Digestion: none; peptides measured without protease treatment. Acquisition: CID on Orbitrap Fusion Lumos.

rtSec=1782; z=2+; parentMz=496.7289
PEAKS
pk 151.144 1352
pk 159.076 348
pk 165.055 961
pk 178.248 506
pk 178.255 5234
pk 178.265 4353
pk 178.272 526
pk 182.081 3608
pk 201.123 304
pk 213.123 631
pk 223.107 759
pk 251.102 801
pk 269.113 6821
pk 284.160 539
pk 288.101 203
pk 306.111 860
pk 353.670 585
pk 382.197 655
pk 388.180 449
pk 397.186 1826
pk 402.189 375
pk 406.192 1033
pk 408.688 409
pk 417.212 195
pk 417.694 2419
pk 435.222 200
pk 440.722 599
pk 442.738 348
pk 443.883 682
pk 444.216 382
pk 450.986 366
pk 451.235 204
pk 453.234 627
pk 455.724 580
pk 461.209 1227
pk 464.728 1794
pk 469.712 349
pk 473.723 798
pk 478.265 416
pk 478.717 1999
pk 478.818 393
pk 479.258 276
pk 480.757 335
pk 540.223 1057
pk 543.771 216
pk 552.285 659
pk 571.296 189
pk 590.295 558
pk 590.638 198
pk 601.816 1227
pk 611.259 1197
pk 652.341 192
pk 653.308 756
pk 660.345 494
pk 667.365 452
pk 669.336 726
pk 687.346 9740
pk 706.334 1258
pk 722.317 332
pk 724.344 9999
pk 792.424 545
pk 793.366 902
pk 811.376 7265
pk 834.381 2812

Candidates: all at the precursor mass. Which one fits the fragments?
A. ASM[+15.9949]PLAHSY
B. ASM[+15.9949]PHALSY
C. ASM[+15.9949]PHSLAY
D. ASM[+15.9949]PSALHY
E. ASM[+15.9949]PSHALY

Pick B, ASM[+15.9949]PHALSY. Ion matches (b and y): 12 for A, 16 for B, 12 for C, 10 for D and 10 for E.

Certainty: very strong, 99%
Peak labels: {"b7": 724.344, "y6": 687.346, "b8": 811.376, "y2": 269.113, "y1": 182.081, "y7": 834.381, "y7^2+": 417.694, "b8-H2O^2+": 397.186, "p-CH4SO^2+": 464.728, "b7-H2O": 706.334, "y8^2+": 461.209, "b6": 611.259, "b5": 540.223, "b8^2+": 406.192, "b8-H2O": 793.366, "b3": 306.111, "y2-H2O": 251.102, "y6-H2O": 669.336, "y3": 382.197, "y4": 453.234, "b7-H2O^2+": 353.670, "y5": 590.295, "b7-CH4SO": 660.345, "y7-H2O^2+": 408.688, "b2": 159.076, "LS internal": 201.123, "b3-H2O": 288.101, "y4-H2O": 435.222}